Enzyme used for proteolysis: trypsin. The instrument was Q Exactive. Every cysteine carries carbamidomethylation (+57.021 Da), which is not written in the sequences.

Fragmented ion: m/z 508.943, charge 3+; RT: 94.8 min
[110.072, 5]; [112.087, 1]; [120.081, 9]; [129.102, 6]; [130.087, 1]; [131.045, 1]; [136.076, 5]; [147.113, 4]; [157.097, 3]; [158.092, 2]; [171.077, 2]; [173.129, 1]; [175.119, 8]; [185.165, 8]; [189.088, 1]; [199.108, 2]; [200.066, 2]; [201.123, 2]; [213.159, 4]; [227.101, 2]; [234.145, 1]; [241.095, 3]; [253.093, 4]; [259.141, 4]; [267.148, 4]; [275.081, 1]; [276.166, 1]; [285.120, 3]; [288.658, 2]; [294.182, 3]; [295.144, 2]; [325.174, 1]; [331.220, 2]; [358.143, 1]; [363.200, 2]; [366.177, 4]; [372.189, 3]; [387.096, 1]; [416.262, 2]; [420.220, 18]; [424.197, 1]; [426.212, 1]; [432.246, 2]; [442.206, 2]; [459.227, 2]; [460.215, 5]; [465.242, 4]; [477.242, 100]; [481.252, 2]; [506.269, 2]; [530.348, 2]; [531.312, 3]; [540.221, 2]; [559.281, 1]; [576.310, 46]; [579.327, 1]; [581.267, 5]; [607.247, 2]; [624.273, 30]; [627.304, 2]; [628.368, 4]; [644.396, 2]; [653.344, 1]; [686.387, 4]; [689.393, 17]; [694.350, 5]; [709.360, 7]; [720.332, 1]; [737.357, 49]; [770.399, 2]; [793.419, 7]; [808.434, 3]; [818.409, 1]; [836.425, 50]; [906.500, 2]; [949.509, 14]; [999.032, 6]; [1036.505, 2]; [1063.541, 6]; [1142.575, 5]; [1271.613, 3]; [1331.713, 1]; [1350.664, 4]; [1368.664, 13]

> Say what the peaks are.
y1 = 175.119, y2 = 276.166, y3 = 363.200, y4 = 420.220, y5 = 477.242, y6 = 576.310, y6^2+ = 288.658, y7 = 689.393, b1 = 131.045, b3 = 372.189, b5 = 624.273, b6 = 737.357, b7 = 836.425, b8 = 949.509, y1-NH3 = 158.092, y2-NH3 = 259.141, y5-H2O = 459.227, y5-NH3 = 460.215, y6-NH3 = 559.281, b2-H2O = 241.095, b5-NH3 = 607.247, b6-NH3 = 720.332, b7-H2O = 818.409, a6 = 709.360, a7 = 808.434, internal-VG-CO = 129.102, internal-VG = 157.097, internal-ST-H2O = 171.077, internal-IV-CO = 185.165, internal-ST = 189.088, internal-IV = 213.159, internal-HD = 253.093, internal-IHD = 366.177, internal-HDIV = 465.242, immonium H = 110.072, immonium R-NH3 = 112.087

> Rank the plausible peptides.
(+43.01)-SQIHDIVLVGGSTR
Conf.: 90%
Other contenders: n/a

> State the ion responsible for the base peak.
m/z 477.242 = y5; the last 5 residues (GGSTR), charge 1+.

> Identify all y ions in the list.
y1, y2, y3, y4, y5, y6 and y7.

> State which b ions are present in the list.
b1, b3, b5, b6, b7 and b8.